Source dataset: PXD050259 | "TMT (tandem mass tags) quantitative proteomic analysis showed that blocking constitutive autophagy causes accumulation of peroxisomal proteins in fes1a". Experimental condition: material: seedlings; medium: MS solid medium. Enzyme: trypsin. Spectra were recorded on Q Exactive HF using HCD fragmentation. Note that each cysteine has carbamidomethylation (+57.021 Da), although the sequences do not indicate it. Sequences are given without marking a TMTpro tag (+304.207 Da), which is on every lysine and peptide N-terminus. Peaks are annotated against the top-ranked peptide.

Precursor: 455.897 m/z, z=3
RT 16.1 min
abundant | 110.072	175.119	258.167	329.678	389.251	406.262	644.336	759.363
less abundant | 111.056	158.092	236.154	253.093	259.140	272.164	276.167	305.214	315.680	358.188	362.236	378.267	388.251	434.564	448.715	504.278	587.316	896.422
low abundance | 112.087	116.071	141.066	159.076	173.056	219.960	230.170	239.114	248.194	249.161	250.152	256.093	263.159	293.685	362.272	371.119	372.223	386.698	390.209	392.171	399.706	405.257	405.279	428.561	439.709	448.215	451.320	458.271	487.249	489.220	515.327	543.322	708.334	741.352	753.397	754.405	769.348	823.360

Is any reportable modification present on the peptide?
Affirmative: oxidation on M5.

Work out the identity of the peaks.
y1 +R: 175.119
y2 +T: 276.167
y3 +L: 389.251
y4 +D: 504.278
y6 +GM[Oxidation]: 708.334
y7 +D: 823.360
b1 +T: 406.262
b2 +H: 543.322
b2²⁺: 272.164
b3²⁺ +D: 329.678
b4²⁺ +G: 358.188
b6²⁺ +M[Oxidation]D: 489.220
y1-NH3: 158.092
y2-NH3: 259.140
y3-NH3: 372.223
y4-NH3: 487.249
y5-CH4SO: 587.316
y6-CH4SO: 644.336
y7-CH4SO: 759.363
y8-CH4SO: 896.422
b2-H2O²⁺: 263.159
a1: 378.267
a2: 515.327
p-CH4SO³⁺: 434.564
DG internal: 173.056
HD internal: 253.093
immonium H: 110.072
immonium R-NH3: 112.087
intact tag: 305.214

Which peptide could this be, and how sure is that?
#1 THDGM[Oxidation]DLTR | firm

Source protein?
Guanosine nucleotide diphosphate dissociation inhibitor 2 (GDI2, O24653), residues 156 to 164.

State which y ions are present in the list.
y1, y2, y3, y4, y6 and y7.

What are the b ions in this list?
b1, b2, b3, b4 and b6.